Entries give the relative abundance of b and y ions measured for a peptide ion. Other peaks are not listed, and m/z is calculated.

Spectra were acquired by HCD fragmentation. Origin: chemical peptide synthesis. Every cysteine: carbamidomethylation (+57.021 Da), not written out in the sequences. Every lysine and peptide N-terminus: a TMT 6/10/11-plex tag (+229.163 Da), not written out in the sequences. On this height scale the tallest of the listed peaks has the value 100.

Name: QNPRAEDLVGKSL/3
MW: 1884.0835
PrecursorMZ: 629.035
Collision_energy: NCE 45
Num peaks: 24
132.1019 6 y1
219.1339 6 y2
358.2288 54 b1
363.2164 21 b4^2+
398.7350 3 b5^2+
463.2563 15 b6^2+
472.2717 100 b2
520.7698 90 b7^2+
576.3918 10 y3
577.3118 7 b8^2+
626.8460 3 b9^2+
633.4133 46 y4
655.3568 4 b10^2+
707.4168 4 y11^2+
725.4256 3 b4
732.4817 24 y5
845.5658 13 y6
925.5053 3 b6
960.5927 4 y7
1040.5322 24 b7
1089.6353 1 y8
1153.6163 6 b8
1160.6724 3 y9
1309.7062 3 b10

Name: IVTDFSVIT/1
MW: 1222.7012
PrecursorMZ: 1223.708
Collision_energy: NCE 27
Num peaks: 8
343.2543 10 b1
442.3227 16 b2
543.3704 9 b3
658.3973 48 b4
805.4657 28 b5
892.4977 45 b6
991.5662 82 b7
1104.6503 100 b8

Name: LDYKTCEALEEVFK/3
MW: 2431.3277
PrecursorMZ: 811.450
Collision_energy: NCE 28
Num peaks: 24
343.2543 18 b1
376.2312 3 y4^2+
376.2757 38 y1
458.2812 57 b2
489.8049 13 b4^2+
523.3442 71 y2
540.3287 10 b5^2+
620.3440 10 b6^2+
621.3445 5 b3
622.4125 33 y3
684.8653 61 b7^2+
720.3839 73 b8^2+
751.4551 46 y4
776.9259 100 b9^2+
841.4472 93 b10^2+
880.4977 42 y5
905.9685 82 b11^2+
955.5027 53 b12^2+
988.0342 45 y12^2+
993.5818 14 y6
1029.0369 17 b13^2+
1045.5476 11 y13^2+
1064.6189 14 y7
1193.6615 3 y8

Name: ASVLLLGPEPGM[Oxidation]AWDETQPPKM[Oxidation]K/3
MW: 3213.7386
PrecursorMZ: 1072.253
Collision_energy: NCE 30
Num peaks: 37
301.2073 8 b1
376.2757 8 y1
388.2393 8 b2
487.3078 24 b3
489.3145 1 y4^2+
523.3112 3 y2
537.8409 67 y5^2+
600.3918 43 b4
601.8702 7 y6^2+
652.3940 9 y7^2+
713.4759 75 b5
716.9153 21 y8^2+
774.4288 5 y9^2+
826.5599 100 b6
867.4684 5 y10^2+
880.5690 2 y3
883.5814 55 b7
902.9870 4 y11^2+
977.6218 11 y4
1053.5419 33 y14^2+
1074.6746 81 y5
1109.6768 71 b9
1166.5895 16 y16^2+
1195.1002 30 y17^2+
1202.7332 5 y6
1251.6423 9 y18^2+
1263.7510 4 b11
1303.7808 5 y7
1308.1843 4 y19^2+
1364.7263 3 y20^2+
1410.7864 3 b12
1432.8234 4 y8
1481.8235 4 b13
1547.8503 4 y9
1667.9028 2 b14
1733.9297 2 y10
1782.9298 2 b15

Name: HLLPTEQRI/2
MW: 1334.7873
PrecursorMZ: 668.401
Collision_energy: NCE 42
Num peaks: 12
288.2030 6 y2
367.2291 100 b1
416.2616 45 y3
480.3132 82 b2
545.3042 5 y4
593.3973 62 b3
743.4046 53 y6
791.4977 5 b5
856.4887 45 y7
920.5403 7 b6
969.5728 28 y8
1048.5989 5 b7

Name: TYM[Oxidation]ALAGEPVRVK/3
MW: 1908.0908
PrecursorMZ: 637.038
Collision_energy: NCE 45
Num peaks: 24
316.2263 5 y3^2+
331.2179 86 b1
365.7605 2 y4^2+
376.2757 100 y1
414.2869 100 y5^2+
475.3441 66 y2
478.8082 5 y6^2+
494.2812 61 b2
507.3189 9 y7^2+
542.8375 14 y8^2+
599.3795 18 y9^2+
631.4453 7 y3
634.8980 25 y10^2+
641.3166 16 b3
712.3537 27 b4
730.5137 2 y4
825.4378 7 b5
827.5665 50 y5
896.4749 2 b6
956.6090 7 y6
1013.6305 41 y7
1084.6676 50 y8
1197.7517 30 y9
1268.7888 23 y10

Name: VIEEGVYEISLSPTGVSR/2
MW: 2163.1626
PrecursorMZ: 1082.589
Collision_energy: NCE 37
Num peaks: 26
175.1190 17 y1
262.1510 5 y2
329.2386 100 b1
418.2408 8 y4
442.3227 43 b2
571.3653 41 b3
616.3413 22 y6
700.4079 30 b4
703.3734 17 y7
704.3776 4 y13^2+
757.4293 37 b5
816.4574 8 y8
856.4977 45 b6
903.4894 18 y9
1016.5735 22 y10
1019.5611 15 b7
1145.6161 10 y11
1148.6036 24 b8
1261.6877 10 b9
1308.6794 17 y12
1348.7197 4 b10
1407.7478 4 y13
1464.7693 13 y14
1593.8119 7 y15
1722.8545 5 y16
1835.9385 7 y17

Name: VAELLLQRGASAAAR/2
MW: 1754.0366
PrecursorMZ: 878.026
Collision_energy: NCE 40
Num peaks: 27
175.1190 100 y1
246.1561 10 y2
317.1932 7 y3
329.2386 54 b1
388.2303 4 y4
400.2757 36 b2
475.2623 4 y5
529.3184 87 b3
546.2994 5 y6
557.3280 9 y11^2+
576.8687 5 b8^2+
603.3209 32 y7
613.8701 22 y12^2+
642.4024 64 b4
684.4141 7 b11^2+
713.9099 6 y14^2+
719.9326 6 b12^2+
755.4865 59 b5
759.4220 6 y8
790.9697 16 b14^2+
868.5705 32 b6
887.4806 5 y9
996.6291 18 b7
1000.5646 6 y10
1226.7328 5 y12
1426.8125 6 y14
1580.9321 29 b14

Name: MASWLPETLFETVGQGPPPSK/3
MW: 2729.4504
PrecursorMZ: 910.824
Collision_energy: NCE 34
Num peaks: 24
280.6839 7 y3^2+
329.2103 29 y4^2+
361.2107 4 b1
376.2757 11 y1
377.7367 43 y5^2+
406.2474 3 y6^2+
432.2478 2 b2
463.3078 3 y2
519.2798 7 b3
560.3605 32 y3
657.4133 39 y4
705.3591 18 b4
754.4661 69 y5
811.4875 56 y6
818.4432 100 b5
939.5461 6 y7
996.5676 29 y8
1044.5386 8 b7
1095.6360 2 y9
1145.5863 13 b8
1196.6836 3 y10
1258.6703 12 b9
1405.7388 5 b10
1534.7814 5 b11

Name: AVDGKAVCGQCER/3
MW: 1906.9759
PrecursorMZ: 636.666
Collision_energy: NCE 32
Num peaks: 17
175.1190 22 y1
301.2073 9 b1
400.2757 4 b2
465.2946 9 b5^2+
500.8132 13 b6^2+
515.3027 57 b3
550.3474 30 b7^2+
630.3627 13 b8^2+
658.8735 9 b9^2+
697.3475 100 y10^2+
722.9028 17 b10^2+
754.8610 17 y11^2+
802.9181 9 b11^2+
804.3952 13 y12^2+
809.3029 9 y6
867.4394 39 b12^2+
979.4084 4 y8

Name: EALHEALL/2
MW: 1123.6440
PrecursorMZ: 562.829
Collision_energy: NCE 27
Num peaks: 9
245.1860 2 y2
340.7001 9 b4^2+
405.2214 37 b5^2+
440.7399 100 b6^2+
497.2820 38 b7^2+
543.3340 4 b3
680.3929 4 b4
809.4355 2 b5
880.4726 2 b6

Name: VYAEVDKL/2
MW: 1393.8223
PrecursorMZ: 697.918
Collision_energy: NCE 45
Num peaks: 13
132.1019 2 y1
329.2386 100 b1
489.3598 67 y2
492.3019 54 b2
563.3391 33 b3
604.3867 14 y3
692.3817 48 b4
703.4551 9 y4
791.4501 11 b5
832.4977 5 y5
903.5349 7 y6
906.4770 16 b6
1066.5981 10 y7

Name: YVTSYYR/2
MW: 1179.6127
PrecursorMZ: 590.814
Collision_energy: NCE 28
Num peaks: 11
175.1190 100 y1
338.1823 8 y2
393.2336 47 b1
492.3019 28 b2
588.2776 6 y4
593.3496 15 b3
680.3817 45 b4
689.3253 20 y5
788.3937 36 y6
843.4450 70 b5
1006.5083 34 b6

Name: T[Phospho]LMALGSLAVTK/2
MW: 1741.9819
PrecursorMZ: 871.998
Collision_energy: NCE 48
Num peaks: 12
376.2757 100 y1
411.1842 39 b1
477.3234 91 y2
524.2683 6 b2
576.3918 35 y3
647.4290 30 y4
655.3088 8 b3
726.3459 9 b4
760.5130 11 y5
847.5450 4 y6
904.5665 15 y7
1017.6506 5 y8